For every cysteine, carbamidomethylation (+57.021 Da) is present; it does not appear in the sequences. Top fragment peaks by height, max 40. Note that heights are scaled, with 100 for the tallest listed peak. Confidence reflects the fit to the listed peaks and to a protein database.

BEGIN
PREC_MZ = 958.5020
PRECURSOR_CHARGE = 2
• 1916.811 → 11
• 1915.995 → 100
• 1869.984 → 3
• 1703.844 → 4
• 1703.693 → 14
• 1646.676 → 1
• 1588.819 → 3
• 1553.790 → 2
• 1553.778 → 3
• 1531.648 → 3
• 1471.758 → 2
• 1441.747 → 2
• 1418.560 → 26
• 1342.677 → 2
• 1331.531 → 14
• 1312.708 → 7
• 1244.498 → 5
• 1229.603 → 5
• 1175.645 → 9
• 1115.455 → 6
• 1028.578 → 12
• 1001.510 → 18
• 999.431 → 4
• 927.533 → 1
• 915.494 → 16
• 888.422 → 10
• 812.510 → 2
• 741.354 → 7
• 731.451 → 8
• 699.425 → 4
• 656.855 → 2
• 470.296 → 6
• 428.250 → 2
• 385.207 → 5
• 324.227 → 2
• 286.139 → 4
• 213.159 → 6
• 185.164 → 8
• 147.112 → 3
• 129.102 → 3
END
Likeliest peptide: VLDFEHFLPMLQT[Formyl]VAK
Assignment confidence: favoured
Observed mass: 1914.989 Da
Labelled peaks: 129.10 -> y_1-H2O | 147.11 -> y_1 | 185.16 -> a_2 | 213.16 -> b_2 | 428.25 -> y_4-H2O | 656.86 -> y_11^2 | 741.35 -> b_6 | 888.42 -> b_7 | 915.49 -> y_8 | 1001.51 -> b_8 | 1028.58 -> y_9 | 1175.65 -> y_10 | 1229.60 -> b_10 | 1312.71 -> y_11 | 1342.68 -> b_11 | 1441.75 -> y_12 | 1588.82 -> y_13 | 1703.84 -> y_14 | 1916.00 -> precursor

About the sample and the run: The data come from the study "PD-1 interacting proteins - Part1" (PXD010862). Sampled organism(s): Mus musculus. Recorded for this sample: material: CD4+ effector T cells; extract: Strep-Tactin affinity purification of PD-1 complexes. Protein digestion was performed with trypsin. The experiment used Orbitrap Fusion Lumos as its mass spectrometer. Where isotope peaks gave a fragment's charge, it was converted to its singly charged m/z.